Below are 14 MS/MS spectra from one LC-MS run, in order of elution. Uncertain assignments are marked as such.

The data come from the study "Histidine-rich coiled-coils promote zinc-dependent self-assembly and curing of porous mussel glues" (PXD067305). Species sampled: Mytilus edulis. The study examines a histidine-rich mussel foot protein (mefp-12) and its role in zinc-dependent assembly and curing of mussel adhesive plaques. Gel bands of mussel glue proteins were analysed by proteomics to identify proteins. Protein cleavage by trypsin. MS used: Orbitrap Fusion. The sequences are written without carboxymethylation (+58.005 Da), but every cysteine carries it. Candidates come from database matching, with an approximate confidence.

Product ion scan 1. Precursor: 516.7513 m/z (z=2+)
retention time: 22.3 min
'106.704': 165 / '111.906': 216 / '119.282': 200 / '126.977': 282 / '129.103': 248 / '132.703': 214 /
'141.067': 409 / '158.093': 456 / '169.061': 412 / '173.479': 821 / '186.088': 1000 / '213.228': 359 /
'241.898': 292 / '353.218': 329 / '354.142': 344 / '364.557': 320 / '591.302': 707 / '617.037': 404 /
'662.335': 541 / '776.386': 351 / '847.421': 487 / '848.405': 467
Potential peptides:
1) ANANAN[+0.9840]SLEK (probable, 85%)
Precursor mass error: -0.3 ppm
Marked peaks:
y1-H2O 129.10
a2 158.09
b2-NH3 169.06
b2 186.09
b4-NH3 354.14
y5 591.30
y6 662.34
y7 776.39
y8 847.42

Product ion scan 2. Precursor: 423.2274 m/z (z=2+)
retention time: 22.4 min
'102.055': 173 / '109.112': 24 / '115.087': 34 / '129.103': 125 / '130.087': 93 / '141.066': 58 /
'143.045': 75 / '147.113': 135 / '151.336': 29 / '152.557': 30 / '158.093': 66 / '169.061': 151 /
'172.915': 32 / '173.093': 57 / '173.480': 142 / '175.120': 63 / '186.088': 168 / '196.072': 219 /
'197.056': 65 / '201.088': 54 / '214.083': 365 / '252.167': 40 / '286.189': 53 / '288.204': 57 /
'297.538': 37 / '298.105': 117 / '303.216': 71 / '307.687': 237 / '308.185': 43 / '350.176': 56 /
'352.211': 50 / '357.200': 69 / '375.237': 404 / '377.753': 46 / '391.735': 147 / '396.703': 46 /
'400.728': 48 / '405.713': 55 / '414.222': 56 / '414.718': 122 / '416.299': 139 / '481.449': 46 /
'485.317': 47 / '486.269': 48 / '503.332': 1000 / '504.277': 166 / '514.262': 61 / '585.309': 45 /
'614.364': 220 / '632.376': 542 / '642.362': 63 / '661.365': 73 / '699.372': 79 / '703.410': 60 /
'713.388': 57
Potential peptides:
1) [+27.9949]-NAESLRK (probable, 85%)
Precursor mass error: -0.0 ppm
Marked peaks:
immonium E 102.06
y1-H2O 129.10
y1-NH3 130.09
b1 143.05
y1 147.11
int AE-CO 173.09
a2 186.09
b2-H2O 196.07
b2-NH3 197.06
int AE 201.09
b2 214.08
y4^2+ 252.17
y2-NH3 286.19
y2 303.22
y5-H2O^2+ 307.69
b6^2+ 350.18
y6^2+ 352.21
prec-H2O^2+ 414.22
prec-NH3^2+ 414.72
y3 416.30
y4-H2O 485.32
int ESLR 486.27
y4 503.33
y5-H2O 614.36
y5 632.38
y6 703.41

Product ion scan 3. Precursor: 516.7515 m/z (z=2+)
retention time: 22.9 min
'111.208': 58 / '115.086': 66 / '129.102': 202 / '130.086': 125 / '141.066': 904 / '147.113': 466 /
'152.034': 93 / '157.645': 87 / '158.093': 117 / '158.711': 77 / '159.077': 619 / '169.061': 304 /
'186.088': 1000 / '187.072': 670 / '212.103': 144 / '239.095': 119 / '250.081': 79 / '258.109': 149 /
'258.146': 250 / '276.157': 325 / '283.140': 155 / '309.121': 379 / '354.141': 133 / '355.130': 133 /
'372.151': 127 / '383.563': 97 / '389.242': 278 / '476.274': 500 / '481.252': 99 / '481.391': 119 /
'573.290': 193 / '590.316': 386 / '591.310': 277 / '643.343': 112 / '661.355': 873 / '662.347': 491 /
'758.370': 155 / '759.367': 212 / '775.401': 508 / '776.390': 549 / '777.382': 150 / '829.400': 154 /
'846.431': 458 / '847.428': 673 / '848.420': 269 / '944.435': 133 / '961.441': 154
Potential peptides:
1) AN[+0.9840]ANANSLEK (uncertain, 55%)
2) ANAN[+0.9840]ANSLEK (outside chance, 25%)
The fragments leave the site open.
Marked peaks under the best match:
y1-H2O 129.10
y1-NH3 130.09
y1 147.11
int AN-CO 158.09
a2 159.08
b2-H2O 169.06
int AN 186.09
b2 187.07
b3 258.11
y2-H2O 258.15
y2 276.16
b4-H2O 354.14
b4-NH3 355.13
b4 372.15
y3 389.24
y4 476.27
y5-NH3 573.29
y5 590.32
y6-H2O 643.34
y6 661.36
y7-NH3 758.37
y7 775.40
y8-NH3 829.40
y8 846.43
y9-NH3 944.44

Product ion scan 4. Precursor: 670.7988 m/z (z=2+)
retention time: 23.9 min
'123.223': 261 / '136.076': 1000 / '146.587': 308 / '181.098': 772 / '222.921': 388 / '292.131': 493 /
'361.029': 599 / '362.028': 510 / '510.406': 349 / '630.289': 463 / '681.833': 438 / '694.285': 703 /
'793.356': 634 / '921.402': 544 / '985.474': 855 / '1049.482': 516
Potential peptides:
1) YQQQVS[+27.9949]EM[+15.9949]QR (outside chance, 35%)
Marked peaks:
immonium Y 136.08
b2 292.13
b5-NH3 630.29
y5 694.29
y6 793.36
y8-CH4SO 985.47
y8 1049.48

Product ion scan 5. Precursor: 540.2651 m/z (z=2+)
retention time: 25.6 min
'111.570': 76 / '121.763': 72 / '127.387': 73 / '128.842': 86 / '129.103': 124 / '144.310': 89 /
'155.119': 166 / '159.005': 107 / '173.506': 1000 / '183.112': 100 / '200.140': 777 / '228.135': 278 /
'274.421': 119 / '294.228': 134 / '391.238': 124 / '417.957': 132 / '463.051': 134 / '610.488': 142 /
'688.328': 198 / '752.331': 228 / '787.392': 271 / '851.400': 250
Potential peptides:
1) NLVDM[+15.9949]TNQK as its M+1 isotope (favoured, 65%)
Marked peaks:
y1-H2O 129.10
a2 200.14
b2 228.14
y6-CH4SO 688.33
y6 752.33
y7-CH4SO 787.39
y7 851.40

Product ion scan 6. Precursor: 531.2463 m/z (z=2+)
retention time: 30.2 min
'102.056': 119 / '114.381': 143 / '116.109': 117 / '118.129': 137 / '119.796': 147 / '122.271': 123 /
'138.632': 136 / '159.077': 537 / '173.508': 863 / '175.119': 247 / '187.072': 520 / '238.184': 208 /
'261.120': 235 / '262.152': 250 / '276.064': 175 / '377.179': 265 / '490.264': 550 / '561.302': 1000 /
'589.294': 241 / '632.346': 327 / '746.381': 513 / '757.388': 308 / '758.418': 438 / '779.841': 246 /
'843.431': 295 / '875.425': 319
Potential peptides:
1) DAENAALS[+27.9949]SR (favoured, 75%)
2) DAENAALSS[+27.9949]R (outside chance, 15%)
The fragments leave the site open.
Marked peaks under the best match:
immonium E 102.06
a2 159.08
y1 175.12
b2 187.07
y2 262.15
y3 377.18
y4 490.26
y5 561.30
y6 632.35
y7 746.38
y8 875.43

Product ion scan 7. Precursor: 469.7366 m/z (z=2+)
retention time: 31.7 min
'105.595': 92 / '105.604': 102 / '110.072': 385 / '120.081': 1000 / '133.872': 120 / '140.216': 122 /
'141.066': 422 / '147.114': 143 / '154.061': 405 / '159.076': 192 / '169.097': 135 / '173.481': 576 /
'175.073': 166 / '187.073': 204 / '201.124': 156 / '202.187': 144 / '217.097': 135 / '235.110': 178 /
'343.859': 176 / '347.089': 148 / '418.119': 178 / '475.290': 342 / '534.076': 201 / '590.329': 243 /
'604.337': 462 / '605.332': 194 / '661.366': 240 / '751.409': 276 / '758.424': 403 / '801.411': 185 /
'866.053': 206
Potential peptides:
1) ADFESQIK as its M+1 isotope (secure, 98%)
Marked peaks:
immonium F 120.08
y1 147.11
a2 159.08
b2 187.07
y4 475.29
y5 604.34
y6 751.41

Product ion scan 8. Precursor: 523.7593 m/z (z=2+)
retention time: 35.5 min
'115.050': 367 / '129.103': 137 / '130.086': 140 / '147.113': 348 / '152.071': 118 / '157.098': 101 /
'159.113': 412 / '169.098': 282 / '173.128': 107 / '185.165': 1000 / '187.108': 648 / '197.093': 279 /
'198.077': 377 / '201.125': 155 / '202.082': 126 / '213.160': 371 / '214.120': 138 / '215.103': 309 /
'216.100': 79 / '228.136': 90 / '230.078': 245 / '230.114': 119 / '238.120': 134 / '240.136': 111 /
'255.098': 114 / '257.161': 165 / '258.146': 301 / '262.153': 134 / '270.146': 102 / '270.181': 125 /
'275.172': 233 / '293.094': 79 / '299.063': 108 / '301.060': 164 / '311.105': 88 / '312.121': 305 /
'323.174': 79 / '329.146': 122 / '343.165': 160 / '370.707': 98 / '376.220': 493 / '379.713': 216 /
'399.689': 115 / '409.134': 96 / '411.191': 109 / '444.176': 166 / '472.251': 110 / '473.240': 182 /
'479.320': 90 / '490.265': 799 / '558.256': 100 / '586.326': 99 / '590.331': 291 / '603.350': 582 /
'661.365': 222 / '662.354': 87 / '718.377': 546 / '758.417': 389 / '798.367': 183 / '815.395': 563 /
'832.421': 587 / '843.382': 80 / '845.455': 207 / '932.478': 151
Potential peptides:
1) N[+0.9840]VNDLNTQK (probable, 85%)
Precursor mass error: +0.0 ppm
Marked peaks:
y1-H2O 129.10
y1-NH3 130.09
y1 147.11
a2 187.11
b2-H2O 197.09
b2-NH3 198.08
int ND-CO 202.08
int VN 214.12
b2 215.10
int NT 216.10
int LN 228.14
int ND 230.08
int TQ 230.11
y2-H2O 257.16
y2-NH3 258.15
y2 275.17
b3-NH3 312.12
b3 329.15
int NDL 343.17
y3 376.22
b4 444.18
y4-H2O 472.25
y4-NH3 473.24
y4 490.27
y5-NH3 586.33
y5 603.35
y6 718.38
y7-NH3 815.40
y7 832.42

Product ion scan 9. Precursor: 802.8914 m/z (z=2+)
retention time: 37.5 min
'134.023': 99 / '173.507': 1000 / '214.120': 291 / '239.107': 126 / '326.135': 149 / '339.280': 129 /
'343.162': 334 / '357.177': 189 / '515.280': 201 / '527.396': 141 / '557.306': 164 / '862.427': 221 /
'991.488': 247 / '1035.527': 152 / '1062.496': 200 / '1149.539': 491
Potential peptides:
1) VNELSAEVQSAQSS[+27.9949]K (outside chance, 15%)
2) VNELSAEVQSAQS[+27.9949]SK (outside chance, 10%)
3) VNELSAEVQS[+27.9949]AQSSK (outside chance, 10%)
The fragments leave the site open.
Marked peaks under the best match:
b2 214.12
b3-NH3 326.14
b3 343.16
int NEL 357.18
y8 862.43
y10 1062.50
y11 1149.54

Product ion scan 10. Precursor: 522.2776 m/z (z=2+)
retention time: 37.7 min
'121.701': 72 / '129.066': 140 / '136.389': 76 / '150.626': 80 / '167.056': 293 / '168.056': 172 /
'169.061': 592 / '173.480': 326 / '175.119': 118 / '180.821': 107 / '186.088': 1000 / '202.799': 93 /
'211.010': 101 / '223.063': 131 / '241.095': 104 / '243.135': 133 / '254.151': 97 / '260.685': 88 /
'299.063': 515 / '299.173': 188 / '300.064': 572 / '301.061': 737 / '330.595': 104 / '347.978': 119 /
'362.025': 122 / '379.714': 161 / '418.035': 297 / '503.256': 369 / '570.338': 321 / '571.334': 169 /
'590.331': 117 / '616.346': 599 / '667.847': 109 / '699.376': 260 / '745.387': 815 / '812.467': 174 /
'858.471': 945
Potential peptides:
1) GQLEIS[+27.9949]NVR (probable, 85%)
Precursor mass error: -0.1 ppm
Marked peaks:
b2-NH3 169.06
y1 175.12
b2 186.09
int LE 243.14
b3 299.17
y4 503.26
y5 616.35
y6 745.39
y7 858.47

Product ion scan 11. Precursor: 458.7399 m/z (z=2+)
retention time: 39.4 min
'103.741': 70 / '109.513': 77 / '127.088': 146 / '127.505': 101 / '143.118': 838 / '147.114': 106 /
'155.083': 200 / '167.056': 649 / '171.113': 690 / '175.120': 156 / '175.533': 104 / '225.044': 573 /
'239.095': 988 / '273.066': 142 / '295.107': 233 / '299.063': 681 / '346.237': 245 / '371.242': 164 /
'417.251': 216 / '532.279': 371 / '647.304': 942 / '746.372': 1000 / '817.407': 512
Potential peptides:
1) VAVDDLT[+27.9949]R (probable, 90%)
Precursor mass error: -1.0 ppm
Marked peaks:
a2 143.12
b2 171.11
y1 175.12
y3 417.25
y4 532.28
y5 647.30
y6 746.37
y7 817.41

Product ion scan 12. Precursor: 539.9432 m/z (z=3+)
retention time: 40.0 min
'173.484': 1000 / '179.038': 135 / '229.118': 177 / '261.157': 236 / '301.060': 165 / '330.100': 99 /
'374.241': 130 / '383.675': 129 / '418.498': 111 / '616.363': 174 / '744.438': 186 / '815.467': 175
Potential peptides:
1) LDEAGGATSAQIELNK as its M+1 isotope (probable, 90%)
Marked peaks:
b2 229.12
y2 261.16
y3 374.24
y5 616.36
y6 744.44
y7 815.47

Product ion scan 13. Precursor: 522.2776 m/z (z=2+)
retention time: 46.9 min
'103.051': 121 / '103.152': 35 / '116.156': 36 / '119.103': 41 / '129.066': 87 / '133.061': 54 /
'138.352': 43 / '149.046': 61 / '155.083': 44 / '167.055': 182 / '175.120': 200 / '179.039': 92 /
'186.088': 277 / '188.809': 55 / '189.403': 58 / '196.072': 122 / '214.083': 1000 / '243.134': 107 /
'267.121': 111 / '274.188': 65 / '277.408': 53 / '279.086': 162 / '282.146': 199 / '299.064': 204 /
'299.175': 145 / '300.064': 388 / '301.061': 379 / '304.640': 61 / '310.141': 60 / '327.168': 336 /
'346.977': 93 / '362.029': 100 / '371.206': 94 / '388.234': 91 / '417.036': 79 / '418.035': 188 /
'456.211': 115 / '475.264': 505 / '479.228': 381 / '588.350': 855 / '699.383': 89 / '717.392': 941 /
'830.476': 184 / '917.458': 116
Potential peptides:
1) [+27.9949]-GQLEISNVR (probable, 85%)
Precursor mass error: -0.1 ppm
Marked peaks:
y1 175.12
a2 186.09
b2-H2O 196.07
b2 214.08
int LE 243.13
y2 274.19
a3 299.18
b3-NH3 310.14
b3 327.17
y3-NH3 371.21
y3 388.23
b4 456.21
y4 475.26
y5 588.35
y6-H2O 699.38
y6 717.39
y7 830.48

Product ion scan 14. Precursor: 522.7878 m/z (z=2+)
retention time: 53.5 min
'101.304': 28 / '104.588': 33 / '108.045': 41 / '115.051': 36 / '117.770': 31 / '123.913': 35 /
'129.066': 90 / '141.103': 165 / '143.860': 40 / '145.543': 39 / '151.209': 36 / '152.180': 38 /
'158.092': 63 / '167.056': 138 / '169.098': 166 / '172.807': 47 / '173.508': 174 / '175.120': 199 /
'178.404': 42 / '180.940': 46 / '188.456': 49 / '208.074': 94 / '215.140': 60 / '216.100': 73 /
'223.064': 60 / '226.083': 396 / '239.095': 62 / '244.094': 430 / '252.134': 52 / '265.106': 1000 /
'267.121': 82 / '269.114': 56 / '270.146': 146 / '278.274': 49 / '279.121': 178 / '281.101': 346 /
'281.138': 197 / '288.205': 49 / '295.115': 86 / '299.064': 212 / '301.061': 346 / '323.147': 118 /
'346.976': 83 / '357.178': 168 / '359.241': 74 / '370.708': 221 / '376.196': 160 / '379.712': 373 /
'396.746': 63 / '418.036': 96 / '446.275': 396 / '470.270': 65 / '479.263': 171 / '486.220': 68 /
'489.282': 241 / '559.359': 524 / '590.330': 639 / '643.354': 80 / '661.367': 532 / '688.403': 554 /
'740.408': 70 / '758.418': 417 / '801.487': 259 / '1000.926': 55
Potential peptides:
1) [+27.9949]-SQLEISAIR (favoured, 80%)
2) S[+27.9949]QLEISAIR (outside chance, 10%)
The fragments leave the site open.
Marked peaks under the best match:
y1-NH3 158.09
y1 175.12
a2 216.10
b2-H2O 226.08
b2 244.09
y2 288.21
b3 357.18
y3 359.24
y4 446.28
b4 486.22
y5 559.36
y6 688.40
y7 801.49